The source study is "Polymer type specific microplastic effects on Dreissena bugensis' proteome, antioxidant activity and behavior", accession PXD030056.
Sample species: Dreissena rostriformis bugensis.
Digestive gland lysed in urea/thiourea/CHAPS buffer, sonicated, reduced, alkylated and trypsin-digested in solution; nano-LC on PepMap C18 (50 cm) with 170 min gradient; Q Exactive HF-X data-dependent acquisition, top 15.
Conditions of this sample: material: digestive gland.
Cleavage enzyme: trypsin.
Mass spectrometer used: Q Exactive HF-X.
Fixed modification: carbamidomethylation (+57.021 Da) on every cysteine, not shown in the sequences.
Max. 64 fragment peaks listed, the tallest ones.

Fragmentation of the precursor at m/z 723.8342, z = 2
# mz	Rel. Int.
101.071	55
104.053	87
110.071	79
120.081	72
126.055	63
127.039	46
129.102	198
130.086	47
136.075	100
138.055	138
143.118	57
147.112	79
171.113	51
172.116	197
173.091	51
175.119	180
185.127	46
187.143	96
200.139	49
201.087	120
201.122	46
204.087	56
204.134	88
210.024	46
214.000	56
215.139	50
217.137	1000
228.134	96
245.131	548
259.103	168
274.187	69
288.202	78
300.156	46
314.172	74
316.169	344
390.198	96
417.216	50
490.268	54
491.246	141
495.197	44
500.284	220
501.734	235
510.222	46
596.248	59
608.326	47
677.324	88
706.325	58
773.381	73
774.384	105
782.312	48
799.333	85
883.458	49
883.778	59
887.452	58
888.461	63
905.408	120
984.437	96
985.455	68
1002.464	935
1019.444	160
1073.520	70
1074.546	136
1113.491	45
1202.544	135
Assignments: 147.112 (y1) | 204.134 (y2) | 390.198 (y4) | 491.246 (y5) | 677.324 (y6) | 905.408 (y9) | 1002.464 (y10) | 501.734 (y10^2) | 1202.544 (y12) | 245.131 (b2) | 316.169 (b3) | 129.102 (y1-H2O) | 130.086 (y1-NH3) | 1113.491 (y11-H2O) | 217.137 (a2) | 173.091 (internal-AE-CO) | 185.127 (internal-IA) | 201.087 (internal-AE) | 314.172 (internal-IAE) | 104.053 (imm. M)
Candidate: MIAEPGGNWTGEGK, probability 99%
Mods: none | Chemical formula: C62H95N17O21S | Error: -4.9 ppm | Intensity explained: 56% | Cleavages seen: 9 of 13 | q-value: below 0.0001